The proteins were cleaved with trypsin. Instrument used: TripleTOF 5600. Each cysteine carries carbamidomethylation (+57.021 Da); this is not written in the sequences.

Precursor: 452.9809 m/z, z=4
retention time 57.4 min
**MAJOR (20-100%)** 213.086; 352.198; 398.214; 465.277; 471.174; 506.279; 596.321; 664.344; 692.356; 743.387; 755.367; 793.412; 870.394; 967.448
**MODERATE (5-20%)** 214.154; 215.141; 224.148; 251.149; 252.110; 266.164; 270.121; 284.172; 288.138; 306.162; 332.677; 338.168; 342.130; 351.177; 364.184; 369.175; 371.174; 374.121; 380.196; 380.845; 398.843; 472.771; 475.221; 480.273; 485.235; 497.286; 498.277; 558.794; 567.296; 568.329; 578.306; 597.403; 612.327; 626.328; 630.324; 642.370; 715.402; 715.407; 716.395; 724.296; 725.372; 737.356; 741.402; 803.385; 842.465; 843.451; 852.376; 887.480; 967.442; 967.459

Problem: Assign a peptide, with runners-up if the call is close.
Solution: TIHLMFVPDEEVGGHK, probability 99%

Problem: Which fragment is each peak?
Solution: 213.086: int(PD); 215.141: b2; 251.149: int(IH); 252.110: int(GGH); 284.172: y2; 342.130: int(PDE); 351.177: int(VGGH); 352.198: b3; 374.121: int(DEE); 398.214: y4; 465.277: b4; 471.174: int(PDEE); 475.221: y9-18(2+); 497.286: y5; 568.329: a5; 578.306: b5-18; 596.321: b5; 626.328: y6; 725.372: b6-18; 737.356: y7-18; 743.387: b6; 755.367: y7; 842.465: b7; 852.376: y8-18; 870.394: y8; 967.448: y9

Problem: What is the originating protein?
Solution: N-acyl-aliphatic-L-amino acid amidohydrolase (LOC110494017, A0A8C7Q0V6), residues 149 to 164; number of other genes with the same peptide: 1.

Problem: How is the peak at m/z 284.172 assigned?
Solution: At m/z 284.172: y2, corresponding to the last 2 residues (HK), charge 1+.

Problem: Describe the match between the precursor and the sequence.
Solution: theoretical_mz=452.9805; error=+1.0 ppm.